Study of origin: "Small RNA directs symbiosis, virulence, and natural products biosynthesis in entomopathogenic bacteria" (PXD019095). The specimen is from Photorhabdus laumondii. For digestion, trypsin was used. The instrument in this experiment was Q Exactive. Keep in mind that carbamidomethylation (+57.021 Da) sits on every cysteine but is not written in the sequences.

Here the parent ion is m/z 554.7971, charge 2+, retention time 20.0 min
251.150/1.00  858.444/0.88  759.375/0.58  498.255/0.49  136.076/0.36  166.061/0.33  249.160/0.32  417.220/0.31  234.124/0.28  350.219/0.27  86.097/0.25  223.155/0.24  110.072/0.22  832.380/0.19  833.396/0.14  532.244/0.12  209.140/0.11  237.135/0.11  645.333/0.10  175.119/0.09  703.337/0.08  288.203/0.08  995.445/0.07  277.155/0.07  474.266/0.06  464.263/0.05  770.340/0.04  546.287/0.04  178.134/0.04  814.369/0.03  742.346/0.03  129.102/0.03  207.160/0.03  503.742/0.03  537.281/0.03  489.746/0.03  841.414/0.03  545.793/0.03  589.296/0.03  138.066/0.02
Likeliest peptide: LHVNIDAGNR, 0.99
Modified residues: none; Formula: C46H77N17O15; Matched intensity: 69%; Bonds covered: 7 of 9; From protein: Outer membrane protein assembly factor BamA (bamA, Q7N8N9); Position in protein: 337-346; Protein's organism: Photorhabdus laumondii; Neutral mass: 1107.580 Da
Explained peaks: 175.119 is y1, 417.220 is y4, 532.244 is y5, 645.333 is y6, 759.375 is y7, 858.444 is y8, 498.255 is y9++, 251.150 is b2, 350.219 is b3, 464.263 is b4, 742.346 is y7-NH3, 841.414 is y8-NH3, 489.746 is y9-NH3++, 223.155 is a2, 545.793 is prec-H2O++, 546.287 is prec-NH3++, 209.140 is int. HV-CO, 237.135 is int. HV, 86.097 is immonium L/I, 110.072 is immonium H
Probably co-isolated: LYENDGELR, charge 2, m/z 554.77; its peaks: 277.155 is b2, 288.203 is y2, 474.266 is y4, 589.296 is y5, 703.337 is y6, 832.380 is y7, 995.445 is y8